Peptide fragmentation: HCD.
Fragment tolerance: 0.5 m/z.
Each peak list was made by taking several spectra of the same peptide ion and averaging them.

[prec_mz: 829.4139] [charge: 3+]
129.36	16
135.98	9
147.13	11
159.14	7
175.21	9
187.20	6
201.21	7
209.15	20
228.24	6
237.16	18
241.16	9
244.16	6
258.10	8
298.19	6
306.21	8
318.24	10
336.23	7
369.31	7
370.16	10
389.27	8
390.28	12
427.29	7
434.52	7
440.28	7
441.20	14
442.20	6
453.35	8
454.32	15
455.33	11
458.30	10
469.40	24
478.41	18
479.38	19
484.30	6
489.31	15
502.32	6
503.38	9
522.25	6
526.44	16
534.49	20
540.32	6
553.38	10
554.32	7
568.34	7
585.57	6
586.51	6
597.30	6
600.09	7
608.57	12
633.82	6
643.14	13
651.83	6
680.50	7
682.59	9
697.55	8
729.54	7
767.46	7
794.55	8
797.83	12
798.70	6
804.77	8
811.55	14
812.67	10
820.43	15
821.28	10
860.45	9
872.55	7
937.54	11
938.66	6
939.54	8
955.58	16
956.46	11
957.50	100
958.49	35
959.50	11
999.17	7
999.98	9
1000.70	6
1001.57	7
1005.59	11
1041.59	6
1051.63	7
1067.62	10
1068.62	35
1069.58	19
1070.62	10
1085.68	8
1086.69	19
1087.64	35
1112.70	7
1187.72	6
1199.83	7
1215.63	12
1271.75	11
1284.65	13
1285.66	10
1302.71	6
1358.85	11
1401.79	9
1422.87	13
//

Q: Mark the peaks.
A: 147.13 = y1 | 390.28 = y4 | 489.31 = y5 | 860.45 = y9 | 957.50 = y10 | 479.38 = y10(2+) | 1085.68 = y11 | 1271.75 = y13 | 454.32 = b4 | 553.38 = b5 | 697.55 = b7 | 955.58 = b10 | 478.41 = b10(2+) | 1068.62 = b11 | 1215.63 = b12 | 608.57 = b12(2+) | 1302.71 = b13 | 651.83 = b13(2+) | 1401.79 = b14 | 999.98 = b20(2+) | 1067.62 = y11-H2O | 237.16 = b2-NH3 | 680.50 = b7-NH3 | 937.54 = b10-H2O | 1051.63 = b11-NH3 | 1284.65 = b13-H2O | 938.66 = b10-H2O+i | 956.46 = b10+i | 958.49 = y10+i | 1069.58 = b11+i | 1285.66 = b13-H2O+i

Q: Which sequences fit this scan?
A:
  RPAEVGSGNSLFSVQPGANEVGGEK, very high, 99%

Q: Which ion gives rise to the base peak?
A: The peak at m/z 957.50 is assigned to y10, which represents the last 10 residues (PGANEVGGEK), charge 1+.

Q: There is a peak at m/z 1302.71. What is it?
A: The peak at m/z 1302.71 is assigned to b13, which represents the first 13 residues (RPAEVGSGNSLFS), charge 1+.

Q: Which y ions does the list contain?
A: y1, y4, y5, y9, y10, y11 and y13.

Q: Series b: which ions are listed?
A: b4, b5, b7, b10, b11, b12, b13, b14 and b20.